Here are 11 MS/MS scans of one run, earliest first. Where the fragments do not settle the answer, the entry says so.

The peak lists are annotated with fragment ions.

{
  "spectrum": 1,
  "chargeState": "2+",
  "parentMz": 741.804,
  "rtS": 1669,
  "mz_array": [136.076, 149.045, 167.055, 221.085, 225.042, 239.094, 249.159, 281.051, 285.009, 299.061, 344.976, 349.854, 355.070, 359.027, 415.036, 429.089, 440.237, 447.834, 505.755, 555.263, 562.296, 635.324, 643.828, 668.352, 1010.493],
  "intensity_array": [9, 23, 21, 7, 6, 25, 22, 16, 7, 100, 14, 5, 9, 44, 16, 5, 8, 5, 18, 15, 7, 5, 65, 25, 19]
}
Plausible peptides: unknown

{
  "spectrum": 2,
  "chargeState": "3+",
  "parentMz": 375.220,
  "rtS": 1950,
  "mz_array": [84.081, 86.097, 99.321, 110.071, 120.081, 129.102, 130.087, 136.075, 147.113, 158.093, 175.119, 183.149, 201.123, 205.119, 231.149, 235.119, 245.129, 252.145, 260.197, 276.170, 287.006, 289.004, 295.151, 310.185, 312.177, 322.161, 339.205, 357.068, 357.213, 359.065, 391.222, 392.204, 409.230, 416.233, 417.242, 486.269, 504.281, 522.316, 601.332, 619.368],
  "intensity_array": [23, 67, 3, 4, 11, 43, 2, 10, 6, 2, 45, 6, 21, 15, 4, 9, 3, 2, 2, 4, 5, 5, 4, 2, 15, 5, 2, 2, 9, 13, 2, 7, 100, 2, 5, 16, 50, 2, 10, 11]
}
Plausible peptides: not identified

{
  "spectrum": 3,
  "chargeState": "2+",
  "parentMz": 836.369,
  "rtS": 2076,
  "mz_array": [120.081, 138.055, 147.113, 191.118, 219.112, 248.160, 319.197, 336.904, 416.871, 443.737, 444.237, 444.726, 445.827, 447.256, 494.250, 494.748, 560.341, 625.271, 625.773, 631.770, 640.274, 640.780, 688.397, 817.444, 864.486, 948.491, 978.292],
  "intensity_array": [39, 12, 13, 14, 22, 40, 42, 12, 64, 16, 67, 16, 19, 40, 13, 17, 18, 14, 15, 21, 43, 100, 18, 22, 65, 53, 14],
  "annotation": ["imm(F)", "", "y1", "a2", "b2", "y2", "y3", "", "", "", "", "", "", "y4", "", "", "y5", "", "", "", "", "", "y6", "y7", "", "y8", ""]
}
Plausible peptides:
- FAM[+15.9949]DNEMEQLQATK | 95%

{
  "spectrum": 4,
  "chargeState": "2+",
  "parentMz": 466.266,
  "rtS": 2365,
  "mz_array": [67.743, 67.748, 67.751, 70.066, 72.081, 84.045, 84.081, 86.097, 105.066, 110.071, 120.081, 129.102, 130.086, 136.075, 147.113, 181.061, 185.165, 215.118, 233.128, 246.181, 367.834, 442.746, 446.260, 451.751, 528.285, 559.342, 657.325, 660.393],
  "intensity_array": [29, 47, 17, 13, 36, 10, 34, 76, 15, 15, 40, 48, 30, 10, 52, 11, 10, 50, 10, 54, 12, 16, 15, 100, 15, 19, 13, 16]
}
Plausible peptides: no confident match

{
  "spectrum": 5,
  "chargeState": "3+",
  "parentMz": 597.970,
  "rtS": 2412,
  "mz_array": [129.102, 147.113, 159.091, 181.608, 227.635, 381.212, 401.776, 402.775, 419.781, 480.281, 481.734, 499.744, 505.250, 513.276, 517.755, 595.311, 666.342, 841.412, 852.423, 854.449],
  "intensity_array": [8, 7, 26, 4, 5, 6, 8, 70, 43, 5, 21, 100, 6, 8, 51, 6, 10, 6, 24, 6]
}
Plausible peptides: unknown

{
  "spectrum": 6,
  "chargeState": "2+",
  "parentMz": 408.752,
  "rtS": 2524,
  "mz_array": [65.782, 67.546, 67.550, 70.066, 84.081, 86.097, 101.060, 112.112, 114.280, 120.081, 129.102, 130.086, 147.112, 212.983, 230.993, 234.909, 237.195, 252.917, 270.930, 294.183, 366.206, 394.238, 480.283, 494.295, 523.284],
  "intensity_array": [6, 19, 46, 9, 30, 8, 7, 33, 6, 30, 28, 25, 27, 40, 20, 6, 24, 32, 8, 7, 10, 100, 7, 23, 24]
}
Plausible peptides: unknown

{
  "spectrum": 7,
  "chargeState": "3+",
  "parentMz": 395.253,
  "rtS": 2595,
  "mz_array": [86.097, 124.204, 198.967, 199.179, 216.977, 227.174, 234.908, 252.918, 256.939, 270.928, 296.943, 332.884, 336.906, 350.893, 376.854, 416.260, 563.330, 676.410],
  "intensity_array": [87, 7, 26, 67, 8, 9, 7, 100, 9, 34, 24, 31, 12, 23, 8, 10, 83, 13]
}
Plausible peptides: no reliable match

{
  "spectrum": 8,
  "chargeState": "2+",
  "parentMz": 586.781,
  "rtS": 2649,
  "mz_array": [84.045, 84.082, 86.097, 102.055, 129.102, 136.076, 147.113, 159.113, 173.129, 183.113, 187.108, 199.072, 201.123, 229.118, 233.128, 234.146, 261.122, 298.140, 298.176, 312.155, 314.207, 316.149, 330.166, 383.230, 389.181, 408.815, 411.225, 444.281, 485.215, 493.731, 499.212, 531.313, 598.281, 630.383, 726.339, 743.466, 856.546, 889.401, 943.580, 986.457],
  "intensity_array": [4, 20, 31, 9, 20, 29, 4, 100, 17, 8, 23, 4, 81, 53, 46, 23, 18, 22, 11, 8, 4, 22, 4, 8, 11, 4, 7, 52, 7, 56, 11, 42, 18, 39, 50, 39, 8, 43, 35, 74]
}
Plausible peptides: no reliable match
Part of the spectrum fits: VESLLVSPISK, 2+, precursor 586.35. Ions: y1 147.113, b2 229.118, y2 234.146, b3 316.149, y4 444.281, y5 531.313, y6 630.383, y7 743.466, y8 856.546, y9 943.580

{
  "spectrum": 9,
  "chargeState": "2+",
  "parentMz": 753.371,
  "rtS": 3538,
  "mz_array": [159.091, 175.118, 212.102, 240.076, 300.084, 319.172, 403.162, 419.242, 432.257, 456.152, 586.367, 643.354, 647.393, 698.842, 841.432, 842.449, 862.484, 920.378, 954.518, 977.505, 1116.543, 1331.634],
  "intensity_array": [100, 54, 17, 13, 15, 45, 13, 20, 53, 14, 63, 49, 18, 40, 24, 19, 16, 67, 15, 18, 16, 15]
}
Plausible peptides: not identified

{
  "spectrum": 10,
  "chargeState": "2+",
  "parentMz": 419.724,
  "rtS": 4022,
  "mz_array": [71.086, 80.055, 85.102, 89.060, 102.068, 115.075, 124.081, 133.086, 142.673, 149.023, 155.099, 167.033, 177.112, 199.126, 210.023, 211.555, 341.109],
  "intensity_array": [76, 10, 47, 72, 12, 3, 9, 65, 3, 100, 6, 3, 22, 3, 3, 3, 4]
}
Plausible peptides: unknown

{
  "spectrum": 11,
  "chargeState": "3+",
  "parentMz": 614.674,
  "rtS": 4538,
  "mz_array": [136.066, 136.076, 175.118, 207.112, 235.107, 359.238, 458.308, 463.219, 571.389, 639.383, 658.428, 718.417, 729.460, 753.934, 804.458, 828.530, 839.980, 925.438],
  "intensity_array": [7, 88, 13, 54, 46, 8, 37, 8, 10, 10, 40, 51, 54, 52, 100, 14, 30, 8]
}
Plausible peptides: not identified

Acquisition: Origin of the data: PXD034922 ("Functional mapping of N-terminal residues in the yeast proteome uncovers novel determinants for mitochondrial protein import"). In terms of species, the sample is from Saccharomyces cerevisiae. The study tests whether N-terminal acetyltransferases NatA, NatB and NatC bind translating ribosomes that make specific sets of proteins, especially mitochondrial precursors for NatC. Protein A-tagged catalytic subunits (Ard1p, Nat3p, Mak3p) were immunoprecipitated by selective translating ribosome affinity purification, with an untagged strain as control. Co-purified proteins were identified by label-free LC-MS/MS in two independent experiments. Conditions of this sample: strain: BY4741; material: cells; genotype: MAK3-protein A tagged; treatment: bait Mak3p (NatC); extract: IgG affinity purification of translating ribosomes (sel-TRAP). Enzyme used for proteolysis: trypsin. Run on Q Exactive, fragmented with HCD.